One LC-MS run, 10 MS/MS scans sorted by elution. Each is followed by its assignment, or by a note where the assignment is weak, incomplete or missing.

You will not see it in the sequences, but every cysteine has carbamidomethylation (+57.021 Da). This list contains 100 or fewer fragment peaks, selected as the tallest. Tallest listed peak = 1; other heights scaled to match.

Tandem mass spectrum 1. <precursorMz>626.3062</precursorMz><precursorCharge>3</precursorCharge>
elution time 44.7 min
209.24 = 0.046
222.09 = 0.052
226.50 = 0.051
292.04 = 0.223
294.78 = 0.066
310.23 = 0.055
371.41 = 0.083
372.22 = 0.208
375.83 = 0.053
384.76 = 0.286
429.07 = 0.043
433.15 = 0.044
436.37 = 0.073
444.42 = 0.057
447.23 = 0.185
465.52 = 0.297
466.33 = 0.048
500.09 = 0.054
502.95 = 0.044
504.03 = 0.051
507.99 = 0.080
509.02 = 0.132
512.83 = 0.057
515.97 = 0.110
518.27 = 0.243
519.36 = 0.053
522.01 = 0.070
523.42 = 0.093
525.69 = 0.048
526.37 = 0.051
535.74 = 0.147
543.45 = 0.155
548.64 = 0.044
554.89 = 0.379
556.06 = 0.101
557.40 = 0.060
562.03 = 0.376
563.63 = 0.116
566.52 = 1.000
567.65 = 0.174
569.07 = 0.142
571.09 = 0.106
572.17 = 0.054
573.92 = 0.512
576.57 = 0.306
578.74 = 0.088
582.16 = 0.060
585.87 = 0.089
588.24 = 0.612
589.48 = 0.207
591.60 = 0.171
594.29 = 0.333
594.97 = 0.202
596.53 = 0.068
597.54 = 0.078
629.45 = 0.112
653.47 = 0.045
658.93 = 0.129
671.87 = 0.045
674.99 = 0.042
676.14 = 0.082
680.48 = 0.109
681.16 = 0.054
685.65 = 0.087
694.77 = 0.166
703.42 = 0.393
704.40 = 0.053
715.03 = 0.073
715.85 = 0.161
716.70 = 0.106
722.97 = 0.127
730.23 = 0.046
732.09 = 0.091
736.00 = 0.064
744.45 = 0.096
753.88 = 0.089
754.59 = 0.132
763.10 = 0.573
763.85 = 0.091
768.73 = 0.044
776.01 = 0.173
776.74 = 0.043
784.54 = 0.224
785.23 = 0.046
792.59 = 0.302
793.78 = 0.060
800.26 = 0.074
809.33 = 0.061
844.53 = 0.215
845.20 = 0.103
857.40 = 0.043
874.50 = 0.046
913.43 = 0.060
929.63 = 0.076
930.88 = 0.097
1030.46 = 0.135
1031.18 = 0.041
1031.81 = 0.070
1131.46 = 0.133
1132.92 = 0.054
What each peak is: 310.23 b3, 372.22 y3, 447.23 b4, 465.52 y8^2, 515.97 y9^2, 518.27 b5, 519.36 b5+i, 543.45 b10^2, 566.52 y10^2, 588.24 y16^3, 629.45 y6, 653.47 b12^2, 680.48 y12^2, 715.85 y13^2, 744.45 b14-H2O^2, 784.54 y14^2, 792.59 y7, 793.78 y7+i, 929.63 y8, 1030.46 y9, 1131.46 y10
Putative peptide: DGHHAAR(cit)TTHYGSLPQK 0.90
Explained intensity: 32%
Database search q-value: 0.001
Protein: Myelin basic protein (MBP, P02687)
Neutral mass: 1875.897 Da

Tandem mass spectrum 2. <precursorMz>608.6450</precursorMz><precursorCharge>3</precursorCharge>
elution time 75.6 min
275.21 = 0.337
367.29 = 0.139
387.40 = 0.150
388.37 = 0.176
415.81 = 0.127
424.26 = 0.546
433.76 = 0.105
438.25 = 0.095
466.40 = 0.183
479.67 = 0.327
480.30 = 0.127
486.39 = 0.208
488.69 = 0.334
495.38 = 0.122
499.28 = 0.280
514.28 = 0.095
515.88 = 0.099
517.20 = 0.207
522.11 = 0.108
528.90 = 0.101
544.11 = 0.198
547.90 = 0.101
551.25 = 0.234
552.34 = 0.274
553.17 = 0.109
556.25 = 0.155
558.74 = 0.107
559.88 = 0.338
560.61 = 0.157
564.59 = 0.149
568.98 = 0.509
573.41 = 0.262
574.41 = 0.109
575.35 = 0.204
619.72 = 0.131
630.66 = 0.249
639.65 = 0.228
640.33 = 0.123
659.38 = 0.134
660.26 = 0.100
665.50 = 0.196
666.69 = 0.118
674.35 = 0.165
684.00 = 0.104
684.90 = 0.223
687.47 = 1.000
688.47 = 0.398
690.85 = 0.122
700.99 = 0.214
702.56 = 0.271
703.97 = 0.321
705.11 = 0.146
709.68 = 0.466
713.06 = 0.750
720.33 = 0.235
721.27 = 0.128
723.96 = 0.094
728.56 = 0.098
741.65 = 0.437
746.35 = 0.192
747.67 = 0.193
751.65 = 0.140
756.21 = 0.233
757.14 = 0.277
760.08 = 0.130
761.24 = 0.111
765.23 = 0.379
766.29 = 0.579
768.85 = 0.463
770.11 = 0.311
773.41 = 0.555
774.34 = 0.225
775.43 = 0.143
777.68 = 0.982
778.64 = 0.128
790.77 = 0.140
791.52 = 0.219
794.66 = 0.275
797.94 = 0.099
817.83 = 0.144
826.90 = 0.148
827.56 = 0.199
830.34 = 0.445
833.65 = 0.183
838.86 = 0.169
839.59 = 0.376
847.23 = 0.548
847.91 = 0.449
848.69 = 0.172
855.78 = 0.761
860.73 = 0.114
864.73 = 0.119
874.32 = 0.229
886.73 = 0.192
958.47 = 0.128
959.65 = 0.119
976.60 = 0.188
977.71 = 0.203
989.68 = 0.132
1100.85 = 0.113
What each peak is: 275.21 y3, 388.37 y4, 424.26 y8^2, 488.69 y9^2, 517.20 y10^2, 687.47 y7, 688.47 y7+i, 720.33 b6, 721.27 b6+i, 791.52 b7 or y15^2, 839.59 b16^2, 847.91 y16^2, 976.60 y9
Putative peptide: EIVHLQAGQ(deam)CGNQIGAK 0.75; or EIVHLQAGQCGNQIGAK picked at isotope +1 0.20
Neutral mass: 1822.913 Da

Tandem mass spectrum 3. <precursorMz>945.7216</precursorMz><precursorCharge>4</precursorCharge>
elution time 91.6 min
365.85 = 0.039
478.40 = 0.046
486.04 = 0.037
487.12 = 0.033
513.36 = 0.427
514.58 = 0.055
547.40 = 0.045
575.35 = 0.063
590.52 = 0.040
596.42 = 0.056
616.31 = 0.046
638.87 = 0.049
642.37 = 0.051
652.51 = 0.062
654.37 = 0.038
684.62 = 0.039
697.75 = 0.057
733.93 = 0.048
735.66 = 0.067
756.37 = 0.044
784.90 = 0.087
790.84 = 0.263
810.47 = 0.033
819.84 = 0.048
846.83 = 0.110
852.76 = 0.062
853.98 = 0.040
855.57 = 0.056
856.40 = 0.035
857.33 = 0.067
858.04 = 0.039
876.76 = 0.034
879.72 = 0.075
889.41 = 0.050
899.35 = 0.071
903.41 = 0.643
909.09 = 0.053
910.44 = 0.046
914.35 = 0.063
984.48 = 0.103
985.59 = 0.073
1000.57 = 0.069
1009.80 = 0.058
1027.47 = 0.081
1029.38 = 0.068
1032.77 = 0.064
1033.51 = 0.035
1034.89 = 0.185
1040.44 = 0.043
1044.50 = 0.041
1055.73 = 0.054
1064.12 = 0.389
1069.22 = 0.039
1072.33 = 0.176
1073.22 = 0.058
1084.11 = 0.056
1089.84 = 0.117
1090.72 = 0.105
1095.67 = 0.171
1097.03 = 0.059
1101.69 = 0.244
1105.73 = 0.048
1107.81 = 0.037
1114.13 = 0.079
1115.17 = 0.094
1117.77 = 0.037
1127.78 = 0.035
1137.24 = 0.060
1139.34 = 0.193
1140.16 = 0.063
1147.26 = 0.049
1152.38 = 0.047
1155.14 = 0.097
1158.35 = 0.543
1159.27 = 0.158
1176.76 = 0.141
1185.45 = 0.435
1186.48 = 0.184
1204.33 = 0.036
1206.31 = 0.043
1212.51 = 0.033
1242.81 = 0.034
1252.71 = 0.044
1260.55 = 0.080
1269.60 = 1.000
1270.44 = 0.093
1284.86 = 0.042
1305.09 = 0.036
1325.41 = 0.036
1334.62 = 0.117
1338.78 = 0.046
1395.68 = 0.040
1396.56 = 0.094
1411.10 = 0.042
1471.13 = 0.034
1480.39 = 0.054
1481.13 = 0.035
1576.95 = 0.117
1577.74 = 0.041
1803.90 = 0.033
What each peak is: 478.40 b5, 513.36 y5, 756.37 y7, 784.90 y22-H2O^3, 790.84 y22^3, 846.83 y24^3, 855.57 y8, 856.40 y8+i, 984.48 y9, 985.59 y9+i, 1000.57 y18^2, 1027.47 b10, 1034.89 y29^3, 1064.12 y30^3, 1072.33 y20^2, 1089.84 b31^3, 1095.67 y10-NH3 or y31-H2O^3, 1101.69 y31^3, 1105.73 b22^2, 1137.24 y21^2, 1139.34 y32^3, 1155.14 b23^2, 1158.35 y33^3, 1176.76 y22-H2O^2, 1185.45 y22^2, 1242.81 b12, 1260.55 y24-H2O^2, 1269.60 y24^2, 1334.62 b26^2, 1576.95 b30^2
Putative peptide: LGHGLLSGEYSKPAPESGDGEQVTEQ(deam)KEVQDGIAPR 0.40; or LGHGLLSGEYSKPAPESGDGEQ(deam)VTEQKEVQDGIAPR 0.40
These differ only in where the modification sits.
Protein: Ubiquitin carboxyl-terminal hydrolase (USP5, F1N3P2)
Neutral mass: 3778.857 Da

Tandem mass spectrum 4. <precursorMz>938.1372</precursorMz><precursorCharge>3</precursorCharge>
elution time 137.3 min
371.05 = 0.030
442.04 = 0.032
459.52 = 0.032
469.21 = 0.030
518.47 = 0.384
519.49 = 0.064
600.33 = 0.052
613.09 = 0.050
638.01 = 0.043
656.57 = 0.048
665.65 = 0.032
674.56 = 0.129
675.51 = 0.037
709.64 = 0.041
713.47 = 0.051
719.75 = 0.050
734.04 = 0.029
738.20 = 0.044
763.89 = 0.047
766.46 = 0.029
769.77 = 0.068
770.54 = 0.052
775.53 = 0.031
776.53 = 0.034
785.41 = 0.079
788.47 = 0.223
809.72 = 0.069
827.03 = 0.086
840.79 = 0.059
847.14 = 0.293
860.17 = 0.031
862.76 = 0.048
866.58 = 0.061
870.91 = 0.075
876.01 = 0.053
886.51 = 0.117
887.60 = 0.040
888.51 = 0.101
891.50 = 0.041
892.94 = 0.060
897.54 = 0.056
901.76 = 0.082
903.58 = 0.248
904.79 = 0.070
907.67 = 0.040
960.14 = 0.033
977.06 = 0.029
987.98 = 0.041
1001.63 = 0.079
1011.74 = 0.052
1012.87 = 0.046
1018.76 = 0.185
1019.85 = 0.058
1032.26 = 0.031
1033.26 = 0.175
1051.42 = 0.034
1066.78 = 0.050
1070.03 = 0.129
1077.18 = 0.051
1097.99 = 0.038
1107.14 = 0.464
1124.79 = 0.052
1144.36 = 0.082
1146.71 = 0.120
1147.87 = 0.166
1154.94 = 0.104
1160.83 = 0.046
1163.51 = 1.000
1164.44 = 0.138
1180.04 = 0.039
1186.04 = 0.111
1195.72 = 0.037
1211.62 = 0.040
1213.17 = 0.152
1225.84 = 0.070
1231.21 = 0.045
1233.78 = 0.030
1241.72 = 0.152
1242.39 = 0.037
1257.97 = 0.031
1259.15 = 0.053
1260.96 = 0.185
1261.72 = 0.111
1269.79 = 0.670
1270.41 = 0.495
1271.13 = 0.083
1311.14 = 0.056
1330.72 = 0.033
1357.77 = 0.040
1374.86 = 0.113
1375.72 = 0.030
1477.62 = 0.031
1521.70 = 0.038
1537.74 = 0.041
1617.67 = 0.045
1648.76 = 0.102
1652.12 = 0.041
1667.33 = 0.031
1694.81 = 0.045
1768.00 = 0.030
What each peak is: 518.47 y4, 519.49 y4+i, 674.56 y6, 675.51 y6+i, 788.47 y7, 827.03 y14^2, 847.14 y22^3 or b22^3, 886.51 y8-NH3, 887.60 y8-NH3+i, 891.50 y15^2, 903.58 y8, 960.14 y16^2, 1001.63 y9-NH3, 1018.76 y9, 1019.85 y9+i, 1070.03 b18^2, 1107.14 y18^2, 1146.71 y10, 1154.94 y19-H2O^2, 1163.51 y19^2, 1213.17 y20^2, 1241.72 y21^2, 1269.79 y22^2 or b22^2, 1374.86 b12, 1375.72 b12+i
Putative peptide: CIGGVIFFHETLYQ(deam)KDDNGVPFVR 0.90
Explained intensity: 52%
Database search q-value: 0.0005
Protein: Fructose-bisphosphate aldolase (ALDOC, A0A3S5ZPB0)
Neutral mass: 2811.390 Da

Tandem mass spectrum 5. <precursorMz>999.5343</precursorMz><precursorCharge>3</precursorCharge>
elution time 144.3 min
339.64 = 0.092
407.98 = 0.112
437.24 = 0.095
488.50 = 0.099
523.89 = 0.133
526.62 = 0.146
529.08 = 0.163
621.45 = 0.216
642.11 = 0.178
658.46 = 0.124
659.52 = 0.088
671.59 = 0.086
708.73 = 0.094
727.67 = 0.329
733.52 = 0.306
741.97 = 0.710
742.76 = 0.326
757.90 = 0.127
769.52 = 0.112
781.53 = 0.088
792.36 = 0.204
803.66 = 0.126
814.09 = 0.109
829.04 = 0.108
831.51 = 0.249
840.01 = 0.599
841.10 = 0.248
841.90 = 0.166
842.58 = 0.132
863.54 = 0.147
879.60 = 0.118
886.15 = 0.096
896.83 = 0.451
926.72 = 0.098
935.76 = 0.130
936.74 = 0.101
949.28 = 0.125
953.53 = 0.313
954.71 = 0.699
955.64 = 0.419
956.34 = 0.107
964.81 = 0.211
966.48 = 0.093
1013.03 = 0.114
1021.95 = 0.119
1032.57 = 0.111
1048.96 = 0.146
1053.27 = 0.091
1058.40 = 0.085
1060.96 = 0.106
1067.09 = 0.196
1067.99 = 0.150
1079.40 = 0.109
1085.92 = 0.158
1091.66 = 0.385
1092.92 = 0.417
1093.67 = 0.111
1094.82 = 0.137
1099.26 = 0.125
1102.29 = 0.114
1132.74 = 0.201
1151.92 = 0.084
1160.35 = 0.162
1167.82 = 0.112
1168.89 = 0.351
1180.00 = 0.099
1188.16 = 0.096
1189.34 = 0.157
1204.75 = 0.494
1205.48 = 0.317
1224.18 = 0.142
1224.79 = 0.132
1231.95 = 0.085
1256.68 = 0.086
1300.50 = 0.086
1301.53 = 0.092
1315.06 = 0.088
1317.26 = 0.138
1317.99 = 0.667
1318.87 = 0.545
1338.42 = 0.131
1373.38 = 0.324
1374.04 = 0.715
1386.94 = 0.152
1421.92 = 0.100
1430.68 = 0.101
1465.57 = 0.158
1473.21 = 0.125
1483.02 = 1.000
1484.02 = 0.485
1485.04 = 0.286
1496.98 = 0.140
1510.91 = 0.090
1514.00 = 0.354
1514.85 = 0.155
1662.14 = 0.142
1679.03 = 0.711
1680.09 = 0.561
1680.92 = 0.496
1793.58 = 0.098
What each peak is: 437.24 b4, 526.62 y5, 621.45 b6, 727.67 y8, 757.90 b15^2, 792.36 y16^2, 842.58 y9, 863.54 b9, 953.53 y19^2, 1021.95 b20^2, 1091.66 b11, 1160.35 y23^2, 1168.89 y12, 1204.75 b12, 1317.99 b13, 1318.87 b13+i, 1338.42 y27^2, 1374.04 y28^2, 1386.94 y14, 1430.68 y29^2, 1514.00 b15, 1514.85 b15+i
Putative peptide: HIADLAGNAEVILPVPAFNVIN(deam)GGSHAGNK 0.30; or HIADLAGNAEVILPVPAFNVINGGSHAGNK picked at isotope +1 0.15; or HIADLAGNAEVILPVPAFN(deam)VINGGSHAGNK 0.05
Neutral mass: 2995.581 Da

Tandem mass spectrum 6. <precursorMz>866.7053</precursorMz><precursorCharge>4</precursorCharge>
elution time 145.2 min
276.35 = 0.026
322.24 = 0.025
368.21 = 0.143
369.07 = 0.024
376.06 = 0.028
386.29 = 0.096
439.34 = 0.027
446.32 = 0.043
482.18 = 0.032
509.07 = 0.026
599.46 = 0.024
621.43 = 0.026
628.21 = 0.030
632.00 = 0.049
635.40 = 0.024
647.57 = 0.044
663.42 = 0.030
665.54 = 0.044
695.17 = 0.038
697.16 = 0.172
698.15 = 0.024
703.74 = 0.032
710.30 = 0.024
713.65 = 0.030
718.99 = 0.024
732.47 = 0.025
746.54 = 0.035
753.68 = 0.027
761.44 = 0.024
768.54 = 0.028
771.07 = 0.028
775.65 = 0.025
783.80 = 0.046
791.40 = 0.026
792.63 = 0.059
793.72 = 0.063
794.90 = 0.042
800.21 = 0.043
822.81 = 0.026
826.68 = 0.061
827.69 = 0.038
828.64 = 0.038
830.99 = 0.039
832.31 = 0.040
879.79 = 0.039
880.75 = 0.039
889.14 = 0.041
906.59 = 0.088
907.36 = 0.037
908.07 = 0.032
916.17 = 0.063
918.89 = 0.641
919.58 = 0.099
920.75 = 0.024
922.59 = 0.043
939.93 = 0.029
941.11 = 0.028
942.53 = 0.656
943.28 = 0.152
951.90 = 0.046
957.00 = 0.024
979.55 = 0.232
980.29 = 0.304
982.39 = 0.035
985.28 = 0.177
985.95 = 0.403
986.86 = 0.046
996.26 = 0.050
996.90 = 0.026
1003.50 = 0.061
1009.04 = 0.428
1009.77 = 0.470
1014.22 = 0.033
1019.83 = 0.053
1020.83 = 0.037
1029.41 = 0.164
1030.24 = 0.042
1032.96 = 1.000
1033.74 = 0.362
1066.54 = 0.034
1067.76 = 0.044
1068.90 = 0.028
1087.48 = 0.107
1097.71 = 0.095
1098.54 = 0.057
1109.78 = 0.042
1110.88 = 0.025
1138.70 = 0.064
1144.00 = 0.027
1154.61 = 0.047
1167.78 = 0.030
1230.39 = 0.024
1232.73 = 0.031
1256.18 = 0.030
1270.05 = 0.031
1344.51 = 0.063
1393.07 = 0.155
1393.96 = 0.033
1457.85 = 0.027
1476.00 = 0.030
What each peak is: 368.21 b3, 369.07 b3+i, 386.29 y4, 439.34 b4, 697.16 y13^2, 710.30 b7, 906.59 y18-H2O^2, 918.89 y27^3, 979.55 y20^2 or y29-H2O^3, 985.28 y29^3, 1009.04 y30^3, 1029.41 y21^2, 1032.96 y31^3, 1097.71 y22^2, 1167.78 y11, 1393.07 y13, 1393.96 y13+i
Putative peptide: M(ox)GYAAEAPYDAIHVGAAAPVVPQALIDQLKPGGR picked at isotope +1 0.85
Explained intensity: 40%
Protein: Protein-L-isoaspartate(D-aspartate) O-methyltransferase (PCMT1, P15246)
Neutral mass: 3462.792 Da (M+1 peak)

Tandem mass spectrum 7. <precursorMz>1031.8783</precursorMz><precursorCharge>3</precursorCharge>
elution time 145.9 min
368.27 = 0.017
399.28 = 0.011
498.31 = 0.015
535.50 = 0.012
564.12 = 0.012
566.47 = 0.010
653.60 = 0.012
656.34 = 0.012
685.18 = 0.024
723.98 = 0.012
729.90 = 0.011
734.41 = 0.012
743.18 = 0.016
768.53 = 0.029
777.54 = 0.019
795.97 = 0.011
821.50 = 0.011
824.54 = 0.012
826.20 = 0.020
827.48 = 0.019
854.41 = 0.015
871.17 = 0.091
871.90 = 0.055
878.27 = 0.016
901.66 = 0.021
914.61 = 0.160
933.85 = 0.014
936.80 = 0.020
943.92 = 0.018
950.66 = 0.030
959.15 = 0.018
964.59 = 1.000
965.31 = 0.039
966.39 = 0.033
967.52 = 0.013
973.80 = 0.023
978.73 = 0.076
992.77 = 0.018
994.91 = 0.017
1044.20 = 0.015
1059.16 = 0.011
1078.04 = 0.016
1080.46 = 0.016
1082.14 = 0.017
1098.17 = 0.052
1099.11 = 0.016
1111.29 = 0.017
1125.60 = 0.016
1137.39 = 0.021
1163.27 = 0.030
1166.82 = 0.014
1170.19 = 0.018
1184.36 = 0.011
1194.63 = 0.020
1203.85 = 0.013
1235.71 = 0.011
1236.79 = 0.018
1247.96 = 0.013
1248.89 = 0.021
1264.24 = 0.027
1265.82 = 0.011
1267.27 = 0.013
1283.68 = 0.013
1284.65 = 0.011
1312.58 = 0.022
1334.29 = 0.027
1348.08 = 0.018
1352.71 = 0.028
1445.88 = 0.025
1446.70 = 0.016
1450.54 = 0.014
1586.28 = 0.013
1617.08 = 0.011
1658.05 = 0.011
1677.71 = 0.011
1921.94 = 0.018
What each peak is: 768.53 b7, 871.17 y17^2, 914.61 y18^2, 978.73 y20^2, 1137.39 b10, 1163.27 y23^2, 1194.63 b11, 1352.71 b13
Putative peptide: ADIVQQLLQQGASPNAATTSGYTPLHLAAR picked at isotope +1 0.85; or ADIVQQLLQQGASPN(deam)AATTSGYTPLHLAAR 0.05
The 1 Da shift has two readings: isotope or deamidation.
Explained intensity: 17%
Protein: Ankyrin 3 (ANK3, A0AAA9RXF1)
Neutral mass: 3092.613 Da (M+1 peak)

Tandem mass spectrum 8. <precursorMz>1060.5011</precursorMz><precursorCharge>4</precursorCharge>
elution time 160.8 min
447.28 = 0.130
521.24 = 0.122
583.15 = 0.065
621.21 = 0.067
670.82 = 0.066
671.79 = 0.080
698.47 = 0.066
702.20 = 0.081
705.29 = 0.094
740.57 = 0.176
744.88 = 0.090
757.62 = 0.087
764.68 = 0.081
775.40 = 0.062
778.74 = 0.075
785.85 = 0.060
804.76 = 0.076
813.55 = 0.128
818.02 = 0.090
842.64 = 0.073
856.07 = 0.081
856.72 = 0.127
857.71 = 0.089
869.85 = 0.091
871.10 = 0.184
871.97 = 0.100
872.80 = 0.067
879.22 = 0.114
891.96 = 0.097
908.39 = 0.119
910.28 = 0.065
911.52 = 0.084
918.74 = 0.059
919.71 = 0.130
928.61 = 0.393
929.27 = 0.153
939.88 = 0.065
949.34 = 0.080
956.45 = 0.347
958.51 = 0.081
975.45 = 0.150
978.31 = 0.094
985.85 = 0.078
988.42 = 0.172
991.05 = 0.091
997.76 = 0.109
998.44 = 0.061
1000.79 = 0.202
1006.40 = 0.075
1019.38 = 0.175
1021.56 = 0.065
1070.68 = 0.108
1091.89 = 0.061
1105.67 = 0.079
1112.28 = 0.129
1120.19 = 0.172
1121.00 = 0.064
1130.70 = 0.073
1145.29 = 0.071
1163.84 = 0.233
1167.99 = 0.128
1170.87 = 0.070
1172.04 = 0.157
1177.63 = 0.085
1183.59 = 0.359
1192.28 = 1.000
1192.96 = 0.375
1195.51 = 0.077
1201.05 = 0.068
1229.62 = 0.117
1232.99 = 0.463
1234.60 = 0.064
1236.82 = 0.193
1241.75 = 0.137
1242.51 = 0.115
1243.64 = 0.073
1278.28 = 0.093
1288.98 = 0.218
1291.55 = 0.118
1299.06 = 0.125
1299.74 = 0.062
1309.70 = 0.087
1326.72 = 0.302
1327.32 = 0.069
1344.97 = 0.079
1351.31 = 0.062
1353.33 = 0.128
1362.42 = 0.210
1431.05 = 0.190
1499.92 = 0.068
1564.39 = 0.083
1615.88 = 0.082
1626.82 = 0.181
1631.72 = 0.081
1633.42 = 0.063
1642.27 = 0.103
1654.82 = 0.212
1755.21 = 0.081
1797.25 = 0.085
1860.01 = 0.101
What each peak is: 583.15 y5, 698.47 y6, 818.02 y15^2, 879.22 b17^2 or y25-H2O^3, 928.61 b18^2, 1000.79 b20^2, 1006.40 y18^2, 1021.56 b10-NH3, 1070.68 y10, 1105.67 b22-H2O^2, 1172.04 b23^2, 1183.59 y22-H2O^2 or y11-H2O, 1192.28 y22^2, 1229.62 b24^2, 1232.99 y23-H2O^2, 1299.06 y24^2, 1299.74 y12-NH3, 1326.72 y25^2, 1626.82 b16-NH3 or b31-H2O^2
Putative peptide: ISEGTAQTYSHLNIAGLVGSIDN(deam)DFCGTDMTIGTDSALHR 0.35; or ISEGTAQTYSHLN(deam)IAGLVGSIDNDFCGTDMTIGTDSALHR 0.20; or ISEGTAQ(deam)TYSHLNIAGLVGSIDNDFCGTDMTIGTDSALHR 0.15; or ISEGTAQTYSHLNIAGLVGSIDNDFCGTDMTIGTDSALHR picked at isotope +1 0.05
Neutral mass: 4237.975 Da

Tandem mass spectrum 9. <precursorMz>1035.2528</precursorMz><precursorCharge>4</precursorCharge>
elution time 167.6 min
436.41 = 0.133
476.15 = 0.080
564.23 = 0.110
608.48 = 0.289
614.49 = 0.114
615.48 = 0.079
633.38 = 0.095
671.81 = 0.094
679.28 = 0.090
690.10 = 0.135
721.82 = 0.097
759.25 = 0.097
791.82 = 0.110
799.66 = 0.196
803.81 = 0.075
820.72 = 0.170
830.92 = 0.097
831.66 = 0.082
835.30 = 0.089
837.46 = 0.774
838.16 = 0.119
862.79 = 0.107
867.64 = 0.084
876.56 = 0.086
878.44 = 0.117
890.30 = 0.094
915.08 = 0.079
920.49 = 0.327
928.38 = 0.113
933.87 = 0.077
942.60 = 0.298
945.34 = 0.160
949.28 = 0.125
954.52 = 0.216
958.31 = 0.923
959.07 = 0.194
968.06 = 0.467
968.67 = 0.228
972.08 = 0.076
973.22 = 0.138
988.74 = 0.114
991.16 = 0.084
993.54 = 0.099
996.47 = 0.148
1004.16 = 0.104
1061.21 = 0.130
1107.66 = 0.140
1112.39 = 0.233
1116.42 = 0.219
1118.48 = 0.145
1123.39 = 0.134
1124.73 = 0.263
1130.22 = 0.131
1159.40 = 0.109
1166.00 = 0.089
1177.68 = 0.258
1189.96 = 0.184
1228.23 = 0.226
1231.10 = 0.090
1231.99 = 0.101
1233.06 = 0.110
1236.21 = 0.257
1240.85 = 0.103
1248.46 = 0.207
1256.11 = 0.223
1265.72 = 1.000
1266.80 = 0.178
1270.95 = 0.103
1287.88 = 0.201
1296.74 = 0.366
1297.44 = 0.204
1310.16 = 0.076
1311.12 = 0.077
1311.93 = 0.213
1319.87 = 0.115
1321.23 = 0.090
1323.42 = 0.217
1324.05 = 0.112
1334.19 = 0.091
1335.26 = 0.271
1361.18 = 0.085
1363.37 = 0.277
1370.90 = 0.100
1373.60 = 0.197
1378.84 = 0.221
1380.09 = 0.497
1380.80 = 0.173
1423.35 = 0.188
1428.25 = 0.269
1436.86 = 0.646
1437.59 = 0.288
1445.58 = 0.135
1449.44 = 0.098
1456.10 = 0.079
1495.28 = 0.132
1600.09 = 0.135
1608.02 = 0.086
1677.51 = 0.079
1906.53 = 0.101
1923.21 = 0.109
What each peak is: 608.48 y5, 679.28 y6, 690.10 y12^2, 954.52 b9-H2O, 1231.99 b22^2, 1265.72 y11, 1266.80 y11+i, 1296.74 y35^3 or b12-NH3, 1378.84 y12, 1380.80 b25^2, 1436.86 b26^2, 1923.21 b35-H2O^2
Putative peptide: SYPGPQ(deam)LDILIDQGKEDEFLSDGQLLPDNFIAACTEK 0.45; or SYPGPQLDILIDQGKEDEFLSDGQLLPDNFIAACTEK picked at isotope +1 0.20; or SYPGPQLDILIDQ(deam)GKEDEFLSDGQLLPDNFIAACTEK 0.10
Neutral mass: 4136.982 Da

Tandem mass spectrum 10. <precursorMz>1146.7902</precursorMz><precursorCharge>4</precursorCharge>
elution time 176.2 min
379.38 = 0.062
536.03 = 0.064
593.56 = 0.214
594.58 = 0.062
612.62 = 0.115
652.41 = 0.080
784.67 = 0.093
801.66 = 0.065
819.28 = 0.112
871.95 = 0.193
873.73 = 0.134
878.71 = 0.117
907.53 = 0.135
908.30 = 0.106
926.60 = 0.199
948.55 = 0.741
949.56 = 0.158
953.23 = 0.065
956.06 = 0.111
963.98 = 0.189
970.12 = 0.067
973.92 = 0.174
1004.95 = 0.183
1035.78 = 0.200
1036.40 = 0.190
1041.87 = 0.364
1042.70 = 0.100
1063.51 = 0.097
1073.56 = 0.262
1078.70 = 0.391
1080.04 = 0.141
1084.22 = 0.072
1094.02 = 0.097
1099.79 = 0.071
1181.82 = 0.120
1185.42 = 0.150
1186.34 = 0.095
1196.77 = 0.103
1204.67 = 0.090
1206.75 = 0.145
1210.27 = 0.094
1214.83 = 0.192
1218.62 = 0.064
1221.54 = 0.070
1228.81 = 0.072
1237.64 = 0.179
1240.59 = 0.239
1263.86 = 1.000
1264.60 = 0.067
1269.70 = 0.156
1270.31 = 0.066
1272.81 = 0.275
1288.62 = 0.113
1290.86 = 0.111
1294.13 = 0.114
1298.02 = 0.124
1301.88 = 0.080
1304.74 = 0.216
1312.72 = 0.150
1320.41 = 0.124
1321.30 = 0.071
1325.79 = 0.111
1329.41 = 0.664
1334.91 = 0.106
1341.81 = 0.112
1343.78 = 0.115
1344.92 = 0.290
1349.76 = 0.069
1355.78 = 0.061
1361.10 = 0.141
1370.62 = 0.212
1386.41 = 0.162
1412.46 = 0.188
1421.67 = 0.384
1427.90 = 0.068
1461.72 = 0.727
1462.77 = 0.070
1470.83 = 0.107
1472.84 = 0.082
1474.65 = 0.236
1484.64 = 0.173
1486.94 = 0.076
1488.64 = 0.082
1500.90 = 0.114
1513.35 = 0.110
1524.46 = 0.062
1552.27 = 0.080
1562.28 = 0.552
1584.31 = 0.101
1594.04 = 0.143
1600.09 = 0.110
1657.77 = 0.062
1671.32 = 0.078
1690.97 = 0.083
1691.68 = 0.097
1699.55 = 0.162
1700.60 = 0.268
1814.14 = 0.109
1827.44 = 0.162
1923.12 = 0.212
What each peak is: 593.56 y10^2, 819.28 y15^2, 926.60 b8, 948.55 y25^3 or y17^2, 1041.87 y28^3, 1073.56 b9, 1078.70 y19^2, 1206.75 y21^2, 1263.86 y22^2, 1272.81 y11, 1288.62 b22^2, 1329.41 y23^2, 1386.41 y24^2, 1421.67 y25^2, 1461.72 b12, 1462.77 b12+i, 1474.65 b25^2, 1562.28 y28^2, 1700.60 b30^2, 1923.12 y34^2
Putative peptide: VYDACMDAFDCLPLAALMN(deam)QQFLCVHGGLSPEINTLDDIR 0.70; or VYDACMDAFDCLPLAALMNQ(deam)QFLCVHGGLSPEINTLDDIR 0.15; or VYDACMDAFDCLPLAALMNQQ(deam)FLCVHGGLSPEINTLDDIR 0.10
These differ only in where the modification sits.
Protein: Protein phosphatase 3 catalytic subunit alpha (PPP3CA, P48452)
Neutral mass: 4583.132 Da

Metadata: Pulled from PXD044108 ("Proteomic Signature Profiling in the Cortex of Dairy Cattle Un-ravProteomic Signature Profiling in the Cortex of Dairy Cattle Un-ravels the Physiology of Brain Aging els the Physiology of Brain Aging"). The sample comes from Bos taurus. Conditions of this sample: material: brain cortex; health: healthy; treatment: aged (16-24 years). The protein sample was treated with trypsin for digestion. Peptides were fragmented with CID and the spectra were recorded on LTQ Orbitrap. Low-resolution MS/MS; allow 0.5 m/z on fragment masses.